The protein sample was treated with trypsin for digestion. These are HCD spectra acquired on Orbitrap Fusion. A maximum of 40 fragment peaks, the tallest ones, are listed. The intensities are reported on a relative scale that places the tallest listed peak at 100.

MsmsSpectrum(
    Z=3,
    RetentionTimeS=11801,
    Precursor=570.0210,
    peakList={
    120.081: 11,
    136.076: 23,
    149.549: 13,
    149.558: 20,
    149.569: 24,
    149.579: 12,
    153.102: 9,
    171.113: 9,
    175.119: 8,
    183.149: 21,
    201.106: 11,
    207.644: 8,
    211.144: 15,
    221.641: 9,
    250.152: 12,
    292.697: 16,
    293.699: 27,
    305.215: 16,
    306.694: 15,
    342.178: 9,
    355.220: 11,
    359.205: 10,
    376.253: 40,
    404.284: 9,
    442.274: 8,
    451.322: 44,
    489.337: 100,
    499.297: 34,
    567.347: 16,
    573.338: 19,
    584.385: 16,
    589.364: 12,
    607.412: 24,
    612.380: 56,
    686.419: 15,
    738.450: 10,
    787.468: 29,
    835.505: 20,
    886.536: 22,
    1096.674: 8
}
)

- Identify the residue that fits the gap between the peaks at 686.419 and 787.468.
  Measured gap 101.049 versus residue mass 101.048: a match to threonine (T).

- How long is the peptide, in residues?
  It contains 13 residues.

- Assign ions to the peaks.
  [(175.119, "y1 +R"), (359.205, "y3 +PS"), (573.338, "y5 +TL"), (686.419, "y6 +L"), (787.468, "y7 +T"), (886.536, "y8 +V"), (1096.674, "y10 +PL"), (442.274, "b1 +[+304.2071]-H"), (221.641, "b1 2+"), (499.297, "b2 +G"), (250.152, "b2 2+"), (612.380, "b3 +L"), (306.694, "b3 2+"), (355.220, "b4 2+ +P"), (342.178, "y3-NH3"), (584.385, "a3"), (305.215, "whole tag")]

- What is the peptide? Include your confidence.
  - [+304.2071]-HGLPLVTLTLPSR - 0.99